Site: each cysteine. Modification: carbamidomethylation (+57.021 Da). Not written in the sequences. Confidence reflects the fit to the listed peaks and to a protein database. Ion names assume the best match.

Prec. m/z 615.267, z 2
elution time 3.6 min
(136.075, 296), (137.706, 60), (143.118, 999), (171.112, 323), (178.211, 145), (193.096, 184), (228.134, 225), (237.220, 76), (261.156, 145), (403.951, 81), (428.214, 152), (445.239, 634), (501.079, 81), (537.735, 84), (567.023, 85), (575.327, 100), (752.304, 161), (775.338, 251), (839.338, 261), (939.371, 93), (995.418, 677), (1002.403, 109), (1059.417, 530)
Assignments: a2 = 143.118; y9-CH4SO = 995.418; y4 = 445.239; y9 = 1059.417; b2 = 171.112; Y immonium = 136.075; y7 = 839.338; y7-CH4SO = 775.338; b3 = 228.134; y6 = 752.304; y4-NH3 = 428.214; y2 = 261.156; y8 = 1002.403
Sequences that fit:
- AVGYSCM(+15.99)PSNK (confidence 99%)
Monoisotopic mass: 1228.5216 Da
Matched intensity: 83%
Bond coverage: 6 of 10
Precursor neutral mass: 1228.519 Da
Order taken from the database: A1-V2, C6-M7, P8-S9, N10-K11

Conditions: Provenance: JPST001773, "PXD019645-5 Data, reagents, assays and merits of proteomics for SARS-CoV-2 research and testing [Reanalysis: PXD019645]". The enzyme used for digestion was trypsin. Spectrometer: Orbitrap Fusion Lumos.